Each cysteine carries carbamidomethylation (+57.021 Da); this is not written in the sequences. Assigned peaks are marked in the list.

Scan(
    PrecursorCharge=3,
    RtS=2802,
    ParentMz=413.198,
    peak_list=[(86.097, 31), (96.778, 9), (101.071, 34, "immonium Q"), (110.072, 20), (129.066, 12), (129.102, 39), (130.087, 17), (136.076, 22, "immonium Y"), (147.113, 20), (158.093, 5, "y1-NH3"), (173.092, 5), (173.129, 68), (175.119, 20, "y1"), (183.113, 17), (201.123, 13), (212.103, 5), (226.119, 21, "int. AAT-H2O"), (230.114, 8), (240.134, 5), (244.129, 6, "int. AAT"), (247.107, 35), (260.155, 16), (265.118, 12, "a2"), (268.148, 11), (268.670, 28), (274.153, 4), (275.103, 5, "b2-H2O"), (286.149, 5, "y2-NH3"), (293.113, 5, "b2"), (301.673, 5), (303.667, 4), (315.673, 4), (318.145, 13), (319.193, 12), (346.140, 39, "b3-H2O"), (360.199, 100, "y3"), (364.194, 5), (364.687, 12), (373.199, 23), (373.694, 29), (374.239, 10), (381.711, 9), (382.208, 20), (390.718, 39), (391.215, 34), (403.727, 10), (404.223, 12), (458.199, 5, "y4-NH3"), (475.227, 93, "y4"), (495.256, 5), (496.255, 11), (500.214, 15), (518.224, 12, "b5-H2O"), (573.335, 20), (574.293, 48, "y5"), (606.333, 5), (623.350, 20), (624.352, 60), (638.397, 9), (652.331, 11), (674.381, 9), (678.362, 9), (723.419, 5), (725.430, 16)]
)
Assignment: EYAATQVDGQR, confident
Modified residues: none
Formula: C51H80N16O20
Matched intensity: 35%
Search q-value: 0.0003
Species: Escherichia coli
Observed mass: 1236.572 Da
Order taken from the database: E1-Y2, A3-Q6, G9-Q10

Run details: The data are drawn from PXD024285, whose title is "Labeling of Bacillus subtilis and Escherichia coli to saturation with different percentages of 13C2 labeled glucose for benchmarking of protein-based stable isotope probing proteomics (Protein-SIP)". Organisms in this study: Escherichia coli and Bacillus subtilis subsp. subtilis 6051-HGW. Conditions of this sample: strain: K12; material: cells; medium: M9 minimal medium with glucose; treatment: glucose-2-13C labeling; dose: 0% 13C2 glucose (natural abundance). The protein sample was treated with trypsin for digestion. Acquired on Q Exactive Plus with HCD.